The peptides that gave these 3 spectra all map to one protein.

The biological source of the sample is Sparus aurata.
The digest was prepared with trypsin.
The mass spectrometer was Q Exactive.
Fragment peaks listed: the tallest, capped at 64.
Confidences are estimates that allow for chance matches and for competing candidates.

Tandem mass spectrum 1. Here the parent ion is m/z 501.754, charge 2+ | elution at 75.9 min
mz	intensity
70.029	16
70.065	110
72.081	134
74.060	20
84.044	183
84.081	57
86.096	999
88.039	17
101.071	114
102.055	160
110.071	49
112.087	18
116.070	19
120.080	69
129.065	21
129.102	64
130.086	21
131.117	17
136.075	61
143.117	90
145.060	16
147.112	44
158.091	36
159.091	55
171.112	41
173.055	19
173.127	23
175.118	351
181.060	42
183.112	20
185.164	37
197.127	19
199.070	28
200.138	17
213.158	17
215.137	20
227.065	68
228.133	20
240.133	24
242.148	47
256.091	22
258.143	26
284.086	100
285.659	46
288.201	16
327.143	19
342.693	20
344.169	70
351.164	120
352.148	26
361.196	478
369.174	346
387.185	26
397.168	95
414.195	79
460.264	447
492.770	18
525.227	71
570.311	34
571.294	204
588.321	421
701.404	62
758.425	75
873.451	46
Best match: EDGLQVWR
Estimated confidence: 0.99
Interpreted peaks: 86.096 [immonium L/I]; 361.196 [y2]; 460.264 [y3]; 588.321 [y4]; 175.118 [y1]; 571.294 [y4-NH3]; 84.044 [immonium E-H2O]; 102.055 [a1]; 72.081 [immonium V]; 101.071 [immonium Q]; 284.086 [b3-H2O]; 397.168 [b4-H2O]; 143.117 [GL-CO internal]; 414.195 [DGLQ internal]; 758.425 [y6]; 525.227 [b5-H2O]; 344.169 [y2-NH3]; 227.065 [b2-H2O]; 701.404 [y5]; 159.091 [immonium W]; 242.148 [LQ internal]; 873.451 [y7]; 171.112 [GL internal]; 158.091 [y1-NH3]; 570.311 [y4-H2O]; 228.133 [QV internal]; 342.693 [y5-NH3(2+)]; 173.055 [DG internal]; 112.087 [immonium R-NH3]; 200.138 [QV-CO internal]; 88.039 [immonium D]; 145.060 [DG-CO internal]

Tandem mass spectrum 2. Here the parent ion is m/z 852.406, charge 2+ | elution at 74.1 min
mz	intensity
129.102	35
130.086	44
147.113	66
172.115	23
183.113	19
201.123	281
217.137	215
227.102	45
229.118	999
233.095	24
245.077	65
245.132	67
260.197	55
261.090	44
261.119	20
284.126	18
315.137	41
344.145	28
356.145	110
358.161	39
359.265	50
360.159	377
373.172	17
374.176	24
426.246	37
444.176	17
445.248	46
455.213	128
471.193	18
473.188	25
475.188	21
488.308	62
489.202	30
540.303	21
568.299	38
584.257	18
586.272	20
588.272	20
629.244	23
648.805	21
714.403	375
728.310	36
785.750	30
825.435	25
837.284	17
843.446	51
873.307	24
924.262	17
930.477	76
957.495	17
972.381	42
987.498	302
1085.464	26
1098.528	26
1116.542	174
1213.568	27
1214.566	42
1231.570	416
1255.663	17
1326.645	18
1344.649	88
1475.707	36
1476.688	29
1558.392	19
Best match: VEMIDEGSEPEEVIK
Estimated confidence: 0.99
Interpreted peaks: 229.118 [b2]; 1231.570 [y11]; 360.159 [b3]; 714.403 [y6]; 987.498 [y9]; 201.123 [a2]; 217.137 [MI-CO internal]; 1116.542 [y10]; 455.213 [PEEV internal]; 356.145 [EPE internal]; 1344.649 [y12]; 930.477 [y8]; 245.132 [MI internal]; 147.113 [y1]; 245.077 [DE internal]; 488.308 [y4]; 260.197 [y2]; 843.446 [y7]; 359.265 [y3]; 227.102 [EP internal]; 261.090 [EM internal]; 130.086 [y1-NH3]; 358.161 [IDE internal]; 568.299 [PEEVI internal]; 129.102 [y1-H2O]; 489.202 [EMID internal]; 1213.568 [y11-H2O]; 1098.528 [y10-H2O]; 825.435 [y7-H2O]; 233.095 [EM-CO internal]; 374.176 [EMI internal]; 588.272 [b5]; 1326.645 [y12-H2O]

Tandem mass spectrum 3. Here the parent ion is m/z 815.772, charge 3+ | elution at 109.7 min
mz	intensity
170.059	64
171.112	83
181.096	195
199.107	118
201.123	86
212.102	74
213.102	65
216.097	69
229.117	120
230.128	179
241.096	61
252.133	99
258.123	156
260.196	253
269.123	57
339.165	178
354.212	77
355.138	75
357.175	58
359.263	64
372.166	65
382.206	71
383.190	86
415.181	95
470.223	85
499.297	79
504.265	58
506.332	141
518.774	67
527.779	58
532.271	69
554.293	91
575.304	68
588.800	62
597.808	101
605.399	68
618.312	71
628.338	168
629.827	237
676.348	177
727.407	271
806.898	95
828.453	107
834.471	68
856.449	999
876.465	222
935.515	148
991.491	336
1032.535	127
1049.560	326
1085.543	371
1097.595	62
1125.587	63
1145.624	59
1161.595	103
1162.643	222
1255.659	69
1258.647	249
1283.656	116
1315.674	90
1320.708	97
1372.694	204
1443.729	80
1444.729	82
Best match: ATRAVEVEPTASALNTNDVFVLK
Estimated confidence: 0.99
Interpreted peaks: 856.449 [b8]; 1049.560 [y9]; 727.407 [b7]; 260.196 [y2]; 1162.643 [y10]; 181.096 [PT-H2O internal]; 628.338 [b6]; 935.515 [y8]; 506.332 [y4]; 1032.535 [y9-NH3]; 229.117 [VE internal]; 199.107 [PT internal]; 1283.656 [b13]; 828.453 [a8]; 597.808 [b12-H2O(2+)]; 1320.708 [y12]; 554.293 [b11-H2O(2+)]; 201.123 [VE-CO internal]; 171.112 [AV internal]; 499.297 [b5]; 1255.659 [a13]; 216.097 [NT internal]; 834.471 [y7]; 605.399 [y5]; 518.774 [b10-H2O(2+)]; 359.263 [y3]; 1125.587 [b11]; 1097.595 [a11]; 1145.624 [y10-NH3]; 357.175 [PTAS internal]; 527.779 [b10(2+)]
Likely co-fragmented peptide: WAGGPGLDSITADEIK (2+, m/z 815.41): 258.123 [b2]; 372.166 [b4]; 504.265 [y4]; 575.304 [y5]; 676.348 [y6]; 876.465 [y8]; 991.491 [y9]; 1161.595 [y11]; 1258.647 [y12]; 1315.674 [y13]; 1372.694 [y14]; 1443.729 [y15]

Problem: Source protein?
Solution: Scinderin like a (scinla, A0A671V506).

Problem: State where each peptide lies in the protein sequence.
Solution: EDGLQVWR (15-22), VEMIDEGSEPEEVIK (203-217), ATRAVEVEPTASALNTNDVFVLK (518-540).

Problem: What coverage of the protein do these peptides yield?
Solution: The covered part amounts to 46 of 794 residues (6%).